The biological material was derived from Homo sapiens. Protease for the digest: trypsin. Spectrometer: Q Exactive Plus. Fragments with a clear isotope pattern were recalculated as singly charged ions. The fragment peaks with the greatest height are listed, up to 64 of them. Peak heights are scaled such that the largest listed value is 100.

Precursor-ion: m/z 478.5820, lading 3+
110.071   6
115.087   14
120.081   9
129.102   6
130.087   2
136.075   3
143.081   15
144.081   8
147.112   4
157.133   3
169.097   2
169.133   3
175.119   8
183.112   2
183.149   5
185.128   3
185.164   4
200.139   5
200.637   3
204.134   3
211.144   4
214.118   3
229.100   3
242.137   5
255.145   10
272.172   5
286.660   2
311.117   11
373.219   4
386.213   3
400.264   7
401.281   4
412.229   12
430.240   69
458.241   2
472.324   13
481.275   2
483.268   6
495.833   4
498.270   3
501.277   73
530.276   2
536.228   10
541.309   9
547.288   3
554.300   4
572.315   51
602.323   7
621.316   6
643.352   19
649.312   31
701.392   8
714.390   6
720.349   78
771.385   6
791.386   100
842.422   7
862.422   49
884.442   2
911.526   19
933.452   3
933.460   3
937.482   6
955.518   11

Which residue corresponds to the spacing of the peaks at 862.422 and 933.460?
It works out to 71.038, which fits alanine (A) (residue mass 71.037).

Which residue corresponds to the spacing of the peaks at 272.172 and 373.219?
They sit 101.047 apart, and that matches threonine (T) (residue mass 101.048).

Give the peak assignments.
[(175.12, "y1"), (272.17, "y2"), (373.22, "y3"), (430.24, "y4"), (501.28, "y5"), (572.32, "y6"), (286.66, "y6++"), (643.35, "y7"), (714.39, "y8"), (311.12, "b2"), (536.23, "b5"), (649.31, "b6"), (720.35, "b7"), (791.39, "b8"), (862.42, "b9"), (933.46, "b10"), (255.15, "y2-NH3"), (412.23, "y4-H2O"), (483.27, "y5-H2O"), (242.14, "y5-H2O++"), (554.30, "y6-H2O"), (621.32, "a6"), (115.09, "internal AA-CO"), (143.08, "internal AA"), (157.13, "internal LA-CO"), (169.10, "internal PA"), (185.13, "internal LA"), (214.12, "internal AAA"), (481.28, "internal PAGLAA"), (110.07, "immonium H")]

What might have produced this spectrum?
[+42.0106]-MHPAGLAAAAAGTPR, 99%

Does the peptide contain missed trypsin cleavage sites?
None were missed.